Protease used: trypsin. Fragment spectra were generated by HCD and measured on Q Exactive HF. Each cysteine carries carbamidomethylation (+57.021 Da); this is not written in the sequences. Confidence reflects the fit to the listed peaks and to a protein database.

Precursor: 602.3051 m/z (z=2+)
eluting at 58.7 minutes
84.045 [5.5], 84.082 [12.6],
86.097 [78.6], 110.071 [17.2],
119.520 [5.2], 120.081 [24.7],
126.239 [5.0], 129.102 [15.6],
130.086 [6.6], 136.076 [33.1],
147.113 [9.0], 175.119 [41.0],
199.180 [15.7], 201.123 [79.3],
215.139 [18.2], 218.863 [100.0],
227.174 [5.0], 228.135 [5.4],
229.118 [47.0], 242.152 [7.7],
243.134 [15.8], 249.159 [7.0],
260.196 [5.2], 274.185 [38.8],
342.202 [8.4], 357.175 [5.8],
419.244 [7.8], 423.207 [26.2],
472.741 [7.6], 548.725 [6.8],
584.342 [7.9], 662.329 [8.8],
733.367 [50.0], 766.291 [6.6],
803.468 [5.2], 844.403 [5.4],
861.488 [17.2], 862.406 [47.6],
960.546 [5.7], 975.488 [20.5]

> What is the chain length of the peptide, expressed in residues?
Length: 10 residues.

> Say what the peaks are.
  175.12 y(1)
  419.24 y(3)
  662.33 y(5)
  733.37 y(6)
  862.41 y(7)
  975.49 y(8)
  229.12 b(2)
  342.20 b(3)
  844.40 y(7)-H2O
  201.12 a(2)
  199.18 internal LL-CO
  215.14 internal LE-CO
  227.17 internal LL
  243.13 internal LE
  84.05 immonium E-H2O
  86.10 immonium L/I

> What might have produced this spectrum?
DLLEAQDMIR
Reliability: confident

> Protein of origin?
Moesin/ezrin/radixin homolog 1 (Moe, P46150), residues 358 to 367; number of other genes with the same peptide: 1.

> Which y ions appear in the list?
y1, y3, y5, y6, y7 and y8.

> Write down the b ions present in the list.
b2 and b3.